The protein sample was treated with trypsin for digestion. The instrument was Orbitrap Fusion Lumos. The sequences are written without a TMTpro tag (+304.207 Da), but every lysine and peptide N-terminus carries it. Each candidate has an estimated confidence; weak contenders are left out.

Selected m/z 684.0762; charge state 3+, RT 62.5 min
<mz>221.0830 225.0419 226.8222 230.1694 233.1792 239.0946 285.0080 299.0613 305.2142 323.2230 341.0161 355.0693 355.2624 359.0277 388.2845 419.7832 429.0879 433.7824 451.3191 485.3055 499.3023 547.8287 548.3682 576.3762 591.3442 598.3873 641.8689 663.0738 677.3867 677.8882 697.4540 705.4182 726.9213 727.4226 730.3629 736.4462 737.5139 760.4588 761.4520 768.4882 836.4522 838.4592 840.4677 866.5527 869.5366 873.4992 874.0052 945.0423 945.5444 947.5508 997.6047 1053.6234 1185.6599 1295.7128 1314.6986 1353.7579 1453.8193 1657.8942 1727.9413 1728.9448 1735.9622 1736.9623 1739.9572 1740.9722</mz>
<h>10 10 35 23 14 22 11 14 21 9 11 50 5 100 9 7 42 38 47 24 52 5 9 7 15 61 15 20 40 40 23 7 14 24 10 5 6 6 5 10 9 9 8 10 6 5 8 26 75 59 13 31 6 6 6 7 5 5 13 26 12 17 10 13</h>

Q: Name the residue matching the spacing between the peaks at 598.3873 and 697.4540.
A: Here the gap is 99.0667, a match for valine (V) with its residue mass of 99.0684.

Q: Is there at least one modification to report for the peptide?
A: No, none to report.

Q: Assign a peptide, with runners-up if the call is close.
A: KEMPSTAVFK
Conf.: 99%

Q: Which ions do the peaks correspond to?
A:
| m/z | ion |
|---|---|
| 451.32 | y1 |
| 598.39 | y2 |
| 697.45 | y3 |
| 768.49 | y4 |
| 869.54 | y5 |
| 1053.62 | y7 |
| 737.51 | b1 |
| 866.55 | b2 |
| 433.78 | b2^2 |
| 997.60 | b3 |
| 499.30 | b3^2 |
| 547.83 | b4^2 |
| 591.34 | b5^2 |
| 641.87 | b6^2 |
| 1353.76 | b7 |
| 677.39 | b7^2 |
| 726.92 | b8^2 |
| 305.21 | tag ion |
| 677.89 | b7^2 isotope |
| 727.42 | b8^2 isotope |

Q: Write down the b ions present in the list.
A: b1, b2, b3, b4, b5, b6, b7 and b8.

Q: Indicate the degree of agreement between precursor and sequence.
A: Computed m/z 684.0777, giving -2.3 ppm error.